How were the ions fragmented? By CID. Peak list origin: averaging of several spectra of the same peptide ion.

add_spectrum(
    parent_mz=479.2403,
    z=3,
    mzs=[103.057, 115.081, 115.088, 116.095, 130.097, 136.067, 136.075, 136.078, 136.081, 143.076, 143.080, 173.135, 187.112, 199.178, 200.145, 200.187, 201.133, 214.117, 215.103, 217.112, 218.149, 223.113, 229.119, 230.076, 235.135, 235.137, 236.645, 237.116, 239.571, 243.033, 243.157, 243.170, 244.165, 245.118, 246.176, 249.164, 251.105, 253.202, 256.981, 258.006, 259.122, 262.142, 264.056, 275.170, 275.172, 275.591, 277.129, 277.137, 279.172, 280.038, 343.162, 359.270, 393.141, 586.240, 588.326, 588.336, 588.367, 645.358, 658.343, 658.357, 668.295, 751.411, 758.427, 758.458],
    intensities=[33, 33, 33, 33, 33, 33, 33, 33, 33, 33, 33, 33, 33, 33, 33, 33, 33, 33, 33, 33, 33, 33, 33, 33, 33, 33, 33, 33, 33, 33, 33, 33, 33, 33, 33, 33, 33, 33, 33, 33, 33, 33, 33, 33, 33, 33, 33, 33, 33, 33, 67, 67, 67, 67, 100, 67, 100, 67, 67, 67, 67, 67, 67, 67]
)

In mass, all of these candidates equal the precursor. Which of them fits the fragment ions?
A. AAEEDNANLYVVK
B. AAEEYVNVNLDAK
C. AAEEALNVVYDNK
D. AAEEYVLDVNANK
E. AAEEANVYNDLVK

The answer is E, AAEEANVYNDLVK.

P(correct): 0.99
Peak annotations: 359.27 y3, 586.24 b6, 588.34 y5, 668.30 b7-NH3, 751.41 y6, 115.08 y2-NH3++, 115.09 a2, 136.08 Y immonium, 143.08 b2, 246.18 y2